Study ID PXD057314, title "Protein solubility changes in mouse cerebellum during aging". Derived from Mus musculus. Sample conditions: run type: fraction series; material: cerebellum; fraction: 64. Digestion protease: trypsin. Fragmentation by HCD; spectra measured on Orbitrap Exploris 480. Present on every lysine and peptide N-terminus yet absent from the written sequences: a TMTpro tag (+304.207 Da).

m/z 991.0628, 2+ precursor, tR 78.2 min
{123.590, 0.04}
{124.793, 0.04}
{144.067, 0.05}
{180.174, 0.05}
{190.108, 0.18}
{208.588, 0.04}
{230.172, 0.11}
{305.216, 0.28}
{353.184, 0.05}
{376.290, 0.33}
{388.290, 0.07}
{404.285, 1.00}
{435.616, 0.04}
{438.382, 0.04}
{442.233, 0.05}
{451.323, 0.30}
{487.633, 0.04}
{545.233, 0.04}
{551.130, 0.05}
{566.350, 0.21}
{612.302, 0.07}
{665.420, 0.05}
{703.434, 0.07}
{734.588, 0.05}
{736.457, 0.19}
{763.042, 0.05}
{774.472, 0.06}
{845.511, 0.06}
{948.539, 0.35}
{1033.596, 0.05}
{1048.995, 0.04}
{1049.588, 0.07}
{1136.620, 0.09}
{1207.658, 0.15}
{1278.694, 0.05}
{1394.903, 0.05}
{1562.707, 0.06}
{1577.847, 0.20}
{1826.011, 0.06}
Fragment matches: 451.323 y1 +K | 566.350 y2 +D | 665.420 y3 +V | 736.457 y4 +A | 948.539 y6 +PD | 1049.588 y7 +T | 1136.620 y8 +S | 1207.658 y9 +A | 1278.694 y10 +A | 1577.847 y13 +PTT | 404.285 b1 +V | 703.434 b4 +PTT | 774.472 b5 +A | 845.511 b6 +A | 1033.596 b8 +ST | 376.290 a1 | 442.233 int PTTAA | 305.216 intact tag
Putative IDs:
- VPTTAASTPDAVDK: firm, 99%
Modified residues: only the fixed ones; Elemental formula: C74[13C]14H147N17[15N]4O29; Theoretical neutral mass: 1980.1025 Da; Backbone bonds with an ion: 10 of 13; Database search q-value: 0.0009; Protein: Isoform APP695 of Amyloid-beta precursor protein (App, P12023-2); Residues: 289-302; Neutral mass: 1980.111 Da; Stretches of unproven order: P2-T4, P9-D10